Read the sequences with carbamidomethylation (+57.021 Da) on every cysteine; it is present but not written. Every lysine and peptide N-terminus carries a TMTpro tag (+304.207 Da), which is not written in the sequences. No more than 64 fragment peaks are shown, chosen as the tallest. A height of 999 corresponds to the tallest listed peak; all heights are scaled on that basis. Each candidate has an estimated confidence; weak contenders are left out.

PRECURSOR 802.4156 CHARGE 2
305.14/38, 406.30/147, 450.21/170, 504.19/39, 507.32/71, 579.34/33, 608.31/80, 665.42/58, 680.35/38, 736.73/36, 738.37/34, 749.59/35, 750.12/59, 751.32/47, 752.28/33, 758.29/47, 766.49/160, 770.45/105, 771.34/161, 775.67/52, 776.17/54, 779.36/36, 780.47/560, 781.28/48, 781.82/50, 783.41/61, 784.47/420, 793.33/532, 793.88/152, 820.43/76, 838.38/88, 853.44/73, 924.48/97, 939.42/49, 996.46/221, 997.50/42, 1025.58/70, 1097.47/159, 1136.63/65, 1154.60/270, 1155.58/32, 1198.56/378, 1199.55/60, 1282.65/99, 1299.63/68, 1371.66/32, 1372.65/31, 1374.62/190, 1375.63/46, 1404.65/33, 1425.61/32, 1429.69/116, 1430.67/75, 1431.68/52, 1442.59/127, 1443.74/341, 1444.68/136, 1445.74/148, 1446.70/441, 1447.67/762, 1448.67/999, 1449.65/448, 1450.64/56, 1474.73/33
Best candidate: TTTGTSATEQFR [very strong]
Modified residues: only the fixed ones
Calculated mass: 1602.8174 Da
Intensity explained: 35%
Bonds covered: 11 of 11
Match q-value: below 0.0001
Protein match: Acetyl-coenzyme A synthetase (KY5_6513, A0A291QII7)
Location: 2-13
Ions assigned: y2-NH3 = 305.14, b1 = 406.30, y3 = 450.21, b2 = 507.32, y4 = 579.34, b3 = 608.31, b4 = 665.42, y5 = 680.35, a5 = 738.37, b5 = 766.49, precursor-H2O++ = 793.33, y7-H2O = 820.43, y7 = 838.38, b6 = 853.44, b7 = 924.48, y8 = 939.42, y9 = 996.46, b8 = 1025.58, y10 = 1097.47, b9-H2O = 1136.63, b9 = 1154.60, b9 isotope = 1155.58, y11 = 1198.56, y11 isotope = 1199.55, b10 = 1282.65, b11 = 1429.69, b11 isotope = 1430.67

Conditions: Organism: Streptomyces formicae. Sample details: material: whole-cell biomass; medium: SFM agar; time: 5 days growth. The proteins had been digested by trypsin. Fragmentation was carried out by CID, with Orbitrap Eclipse as the instrument. Expect fragment mass errors of up to 0.5 m/z.